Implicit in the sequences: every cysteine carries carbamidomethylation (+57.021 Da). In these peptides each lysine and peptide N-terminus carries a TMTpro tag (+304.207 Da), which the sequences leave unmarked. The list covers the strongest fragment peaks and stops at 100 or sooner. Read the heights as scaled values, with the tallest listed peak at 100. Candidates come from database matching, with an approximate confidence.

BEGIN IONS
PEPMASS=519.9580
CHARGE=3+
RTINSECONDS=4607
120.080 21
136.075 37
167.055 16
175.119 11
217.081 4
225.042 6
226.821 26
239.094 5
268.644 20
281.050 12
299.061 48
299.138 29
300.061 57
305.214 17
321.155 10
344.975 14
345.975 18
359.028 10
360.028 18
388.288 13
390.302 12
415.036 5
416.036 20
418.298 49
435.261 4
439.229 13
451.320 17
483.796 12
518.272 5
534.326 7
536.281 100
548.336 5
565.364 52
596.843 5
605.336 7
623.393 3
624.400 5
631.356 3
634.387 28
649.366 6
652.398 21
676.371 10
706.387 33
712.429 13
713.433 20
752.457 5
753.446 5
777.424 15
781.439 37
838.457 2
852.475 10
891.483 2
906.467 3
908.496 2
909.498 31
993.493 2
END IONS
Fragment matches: imm(F) at 120.08; imm(Y) at 136.08; y(1) at 175.12; internal SE at 217.08; y(4)^2+ at 268.64; whole tag at 305.21; y(2)-17 at 321.16; a(1) at 390.30; b(1) at 418.30; y(3) at 439.23; y(4)-18 at 518.27; y(4) at 536.28; b(2) at 565.36; a(3) at 624.40; y(5)-18 at 631.36; b(3)-18 at 634.39; y(5) at 649.37; b(3) at 652.40; y(6) at 706.39; a(4) at 753.45; y(7) at 777.42; b(4) at 781.44; b(5) at 852.48; b(6)-18 at 891.48; y(8) at 906.47; b(6) at 909.50; y(9) at 993.49
Leading candidate: LFSEAGLPTYR (firm, 99%)
Elemental formula: C66[13C]7H113N15[15N]2O20; Calculated mass: 1556.8523 Da; Precursor error: -0.1 ppm; Matched intensity: 57%; Bonds covered: 9 of 10; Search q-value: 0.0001; Precursor neutral mass: 1556.852 Da; Order not shown by the fragments: T9-Y10

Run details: Protease: trypsin. Mass spectrometer used: Orbitrap Fusion Lumos.